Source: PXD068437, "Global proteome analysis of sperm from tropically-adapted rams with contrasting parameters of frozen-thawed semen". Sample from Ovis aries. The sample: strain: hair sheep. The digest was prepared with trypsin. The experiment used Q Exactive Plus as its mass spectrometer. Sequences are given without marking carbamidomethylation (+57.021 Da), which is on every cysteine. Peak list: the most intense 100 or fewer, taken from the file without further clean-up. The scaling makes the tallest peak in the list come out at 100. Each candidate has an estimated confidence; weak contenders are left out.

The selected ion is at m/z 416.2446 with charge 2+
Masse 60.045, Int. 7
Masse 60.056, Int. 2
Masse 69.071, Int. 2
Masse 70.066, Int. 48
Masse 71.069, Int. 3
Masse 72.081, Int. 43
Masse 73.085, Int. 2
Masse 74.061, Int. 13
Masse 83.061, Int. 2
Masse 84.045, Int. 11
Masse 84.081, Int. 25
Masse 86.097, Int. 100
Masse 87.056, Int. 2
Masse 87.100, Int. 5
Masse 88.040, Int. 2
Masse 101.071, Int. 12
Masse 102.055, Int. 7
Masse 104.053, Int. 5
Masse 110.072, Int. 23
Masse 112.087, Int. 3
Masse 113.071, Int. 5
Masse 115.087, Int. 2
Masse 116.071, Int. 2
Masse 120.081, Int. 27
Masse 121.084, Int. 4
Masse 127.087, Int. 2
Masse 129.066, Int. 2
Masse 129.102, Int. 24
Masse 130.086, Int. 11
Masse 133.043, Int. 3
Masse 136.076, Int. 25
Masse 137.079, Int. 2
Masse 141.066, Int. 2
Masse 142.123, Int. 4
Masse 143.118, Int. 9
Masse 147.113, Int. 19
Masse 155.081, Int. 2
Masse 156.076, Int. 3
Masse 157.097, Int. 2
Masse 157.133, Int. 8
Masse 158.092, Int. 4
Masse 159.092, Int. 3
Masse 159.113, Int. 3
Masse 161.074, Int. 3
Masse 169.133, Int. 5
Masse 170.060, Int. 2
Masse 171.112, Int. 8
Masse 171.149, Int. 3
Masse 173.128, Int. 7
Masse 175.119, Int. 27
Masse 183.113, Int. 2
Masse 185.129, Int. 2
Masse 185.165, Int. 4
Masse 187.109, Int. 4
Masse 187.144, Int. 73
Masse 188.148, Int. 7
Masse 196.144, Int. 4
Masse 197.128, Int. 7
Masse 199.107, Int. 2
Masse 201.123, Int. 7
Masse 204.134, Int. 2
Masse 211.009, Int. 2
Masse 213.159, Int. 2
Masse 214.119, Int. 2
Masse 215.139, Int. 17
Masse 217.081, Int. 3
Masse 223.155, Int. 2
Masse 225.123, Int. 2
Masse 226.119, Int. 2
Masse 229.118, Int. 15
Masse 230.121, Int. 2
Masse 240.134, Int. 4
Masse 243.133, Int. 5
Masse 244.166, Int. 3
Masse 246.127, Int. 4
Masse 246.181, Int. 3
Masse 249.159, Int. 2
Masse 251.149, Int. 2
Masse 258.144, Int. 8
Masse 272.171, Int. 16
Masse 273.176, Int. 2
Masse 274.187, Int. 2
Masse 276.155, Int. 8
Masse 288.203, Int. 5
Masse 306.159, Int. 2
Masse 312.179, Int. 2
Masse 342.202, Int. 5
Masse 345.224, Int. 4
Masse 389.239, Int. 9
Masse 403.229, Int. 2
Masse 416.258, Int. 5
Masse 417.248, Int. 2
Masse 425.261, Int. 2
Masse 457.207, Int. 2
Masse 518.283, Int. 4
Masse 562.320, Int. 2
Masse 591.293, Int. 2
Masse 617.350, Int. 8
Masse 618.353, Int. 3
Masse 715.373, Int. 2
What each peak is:
y1 +K 147.11
y2 +E 276.16
y3 +L 389.24
y4 +E 518.28
y5 +V 617.35
b2 +TI 215.14
y1-H2O 129.10
y1-NH3 130.09
y2-H2O 258.14
b2-H2O 197.13
a1 74.06
a2 187.14
internal IV-CO 185.17
internal VE-CO 201.12
internal IV 213.16
internal EL-H2O 225.12
internal VE 229.12
internal EL 243.13
internal IVE 342.20
immonium V 72.08
immonium E-H2O 84.05
immonium K-NH3 84.08
immonium L/I 86.10
immonium E 102.06
immonium V M+1 73.09
immonium L/I M+1 87.10
a2 M+1 188.15
internal VE M+1 230.12
y5 M+1 618.35
Putative peptide: TIVELEK - high
Molecular formula: C37H66N8O13 | Calculated mass: 830.4749 Da | Precursor error: -0.3 ppm | Intensity explained: 54% | Bond coverage: 5 of 6 | Order taken from the database: T1-I2